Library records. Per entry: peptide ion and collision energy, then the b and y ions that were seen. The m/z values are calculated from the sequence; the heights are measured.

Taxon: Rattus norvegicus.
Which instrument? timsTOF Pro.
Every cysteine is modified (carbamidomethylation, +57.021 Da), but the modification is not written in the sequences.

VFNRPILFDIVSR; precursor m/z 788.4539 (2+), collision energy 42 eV
247.144 -> 592 [b2];
474.303 -> 749 [y4];
517.288 -> 394 [b4];
589.330 -> 999 [y5];
727.425 -> 683 [b6];
840.509 -> 526 [b7];
849.483 -> 368 [y7];
1059.620 -> 118 [y9];
1102.604 -> 815 [b9]

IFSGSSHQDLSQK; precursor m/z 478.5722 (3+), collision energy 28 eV
275.171 -> 254 [y2];
348.192 -> 330 [b3];
362.203 -> 396 [y3];
475.287 -> 340 [y4];
515.252 -> 238 [y9++];
543.762 -> 593 [y10++];
587.278 -> 599 [y11++];
590.314 -> 441 [y5];
644.302 -> 46 [b12++];
660.813 -> 999 [y12++];
718.373 -> 629 [y6];
855.432 -> 233 [y7];
942.464 -> 122 [y8];
959.422 -> 238 [b9];
1072.506 -> 299 [b10];
1086.517 -> 208 [y10];
1173.549 -> 122 [y11]

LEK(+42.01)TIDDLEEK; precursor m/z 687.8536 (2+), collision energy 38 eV
243.134 -> 174 [b2];
276.155 -> 185 [y2];
405.198 -> 331 [y3];
413.239 -> 845 [b3];
514.287 -> 245 [b4];
518.282 -> 126 [y4];
627.371 -> 120 [b5];
633.309 -> 291 [y5];
742.398 -> 103 [b6];
748.336 -> 480 [y6];
857.425 -> 68 [b7];
861.420 -> 933 [y7];
962.468 -> 999 [y8];
970.509 -> 29 [b8];
1099.552 -> 60 [b9];
1132.573 -> 405 [y9];
1261.616 -> 180 [y10]

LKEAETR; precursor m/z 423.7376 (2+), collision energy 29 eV
242.186 -> 254 [b2];
276.167 -> 168 [y2];
371.229 -> 190 [b3];
405.209 -> 234 [y3];
476.246 -> 195 [y4];
605.289 -> 999 [y5];
672.356 -> 53 [b6];
733.384 -> 409 [y6]

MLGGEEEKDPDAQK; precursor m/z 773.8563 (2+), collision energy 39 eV
558.288 -> 503 [y5];
617.260 -> 999 [b6];
801.410 -> 547 [y7];
930.453 -> 306 [y8];
989.424 -> 532 [b9];
1201.504 -> 357 [b11];
1245.559 -> 467 [y11];
1302.581 -> 430 [y12]